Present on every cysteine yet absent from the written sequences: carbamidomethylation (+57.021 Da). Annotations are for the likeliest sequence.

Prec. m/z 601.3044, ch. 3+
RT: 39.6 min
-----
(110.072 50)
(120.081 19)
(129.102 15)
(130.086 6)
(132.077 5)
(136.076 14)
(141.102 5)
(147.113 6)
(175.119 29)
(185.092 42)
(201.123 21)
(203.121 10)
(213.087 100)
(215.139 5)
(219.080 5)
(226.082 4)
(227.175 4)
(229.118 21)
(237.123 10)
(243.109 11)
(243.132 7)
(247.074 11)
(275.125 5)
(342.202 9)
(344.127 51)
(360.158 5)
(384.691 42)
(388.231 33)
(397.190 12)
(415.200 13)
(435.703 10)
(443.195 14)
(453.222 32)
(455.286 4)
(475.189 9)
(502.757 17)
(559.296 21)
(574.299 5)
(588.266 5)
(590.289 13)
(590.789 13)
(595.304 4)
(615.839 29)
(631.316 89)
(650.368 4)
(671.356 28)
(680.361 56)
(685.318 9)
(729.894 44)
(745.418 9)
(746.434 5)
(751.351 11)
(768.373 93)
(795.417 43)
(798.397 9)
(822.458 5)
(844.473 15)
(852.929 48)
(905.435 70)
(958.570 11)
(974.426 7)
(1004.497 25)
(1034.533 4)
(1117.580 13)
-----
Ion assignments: 175.119: y1 +R; 388.231: y3 +VN; 574.299: y5 +AD; 631.316: y6 +G; 768.373: y7 +H; 384.691: y7²⁺; 905.435: y8 +H; 453.222: y8²⁺; 1004.497: y9 +V; 502.757: y9²⁺; 1117.580: y10 +L; 559.296: y10²⁺; 615.839: y11²⁺ +L; 680.361: y12²⁺ +E; 729.894: y13²⁺ +V; 795.417: y14²⁺ +M; 852.929: y15²⁺ +D; 213.087: b2 +PD; 344.127: b3 +M; 443.195: b4 +V; 685.318: b6 +EL; 798.397: b7 +L; 1034.533: b9 +VH; 751.351: y7-NH3; 671.356: y12-H2O²⁺; 185.092: a2; 415.200: a4; 595.304: prec-H2O³⁺; 201.123: internal VE-CO; 215.139: internal EL-CO; 219.080: internal DM-CO; 227.175: internal LL; 229.118: internal VE; 243.132: internal EL; 247.074: internal DM; 275.125: internal HH; 342.202: internal VEL; 360.158: internal MVE; 455.286: internal VELL; 475.189: internal DMVE; 110.072: Imm-H
Assignment: PDMVELLVHHGADVNR, probability 0.99
Modified residues: none
Elemental formula: C77H124N24O24S
Error: -1.5 ppm
Intensity explained: 84%
Backbone bonds with an ion: 13 of 15
Source protein: Ankyrin repeat and SOCS box protein 6 (ASB6, Q9NWX5)
Protein positions: 116-131
Taxon: Homo sapiens
Neutral mass: 1800.891 Da

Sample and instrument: In terms of species, the sample is from Homo sapiens. These are HCD spectra.